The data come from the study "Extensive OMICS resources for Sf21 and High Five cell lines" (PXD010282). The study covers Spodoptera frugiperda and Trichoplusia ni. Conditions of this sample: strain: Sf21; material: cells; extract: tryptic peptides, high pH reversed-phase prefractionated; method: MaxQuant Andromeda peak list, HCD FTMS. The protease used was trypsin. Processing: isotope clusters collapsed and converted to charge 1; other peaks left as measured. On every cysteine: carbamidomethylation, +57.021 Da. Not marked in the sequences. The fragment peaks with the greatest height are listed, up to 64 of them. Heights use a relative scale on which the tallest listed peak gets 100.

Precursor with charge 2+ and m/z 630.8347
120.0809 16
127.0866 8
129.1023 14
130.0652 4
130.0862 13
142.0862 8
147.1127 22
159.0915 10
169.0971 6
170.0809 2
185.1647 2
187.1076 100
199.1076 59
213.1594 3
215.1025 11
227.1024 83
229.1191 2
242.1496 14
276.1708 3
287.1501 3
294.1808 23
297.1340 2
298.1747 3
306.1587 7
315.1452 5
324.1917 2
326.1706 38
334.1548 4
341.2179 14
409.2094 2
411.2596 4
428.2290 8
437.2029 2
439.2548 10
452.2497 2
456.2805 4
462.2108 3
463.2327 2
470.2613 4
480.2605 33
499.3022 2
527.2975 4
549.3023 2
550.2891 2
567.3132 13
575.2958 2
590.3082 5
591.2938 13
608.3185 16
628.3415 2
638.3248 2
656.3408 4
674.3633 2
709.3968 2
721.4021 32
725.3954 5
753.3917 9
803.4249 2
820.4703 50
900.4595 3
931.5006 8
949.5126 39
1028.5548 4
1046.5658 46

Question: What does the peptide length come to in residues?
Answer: Its length is 10 residues.

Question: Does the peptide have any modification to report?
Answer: Negative.

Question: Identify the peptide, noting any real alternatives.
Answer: {"DVPEVLQWFK": "99%"}

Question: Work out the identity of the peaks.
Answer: 120.0809 -> imm F; 129.1023 -> y1-H2O; 130.0862 -> y1-NH3; 147.1127 -> y1; 159.0915 -> imm W; 185.1647 -> int(VL-CO); 187.1076 -> a2; 199.1076 -> int(PE-CO); 213.1594 -> int(VL); 215.1025 -> b2; 227.1024 -> int(PE); 229.1191 -> int(EV); 242.1496 -> int(LQ); 276.1708 -> y2-H2O; 287.1501 -> int(QW-CO); 294.1808 -> y2; 306.1587 -> int(WF-CO); 315.1452 -> int(QW); 326.1706 -> int(VPE); 334.1548 -> int(WF); 341.2179 -> int(VLQ); 428.2290 -> int(LQW); 439.2548 -> int(PEVL); 462.2108 -> int(QWF); 463.2327 -> y3-NH3; 470.2613 -> int(EVLQ); 480.2605 -> y3; 527.2975 -> int(VLQW); 567.3132 -> int(PEVLQ); 575.2958 -> int(LQWF); 590.3082 -> y4-H2O; 591.2938 -> y4-NH3; 608.3185 -> y4; 721.4021 -> y5; 753.3917 -> int(PEVLQW); 820.4703 -> y6; 931.5006 -> y7-H2O; 949.5126 -> y7; 1028.5548 -> y8-H2O; 1046.5658 -> y8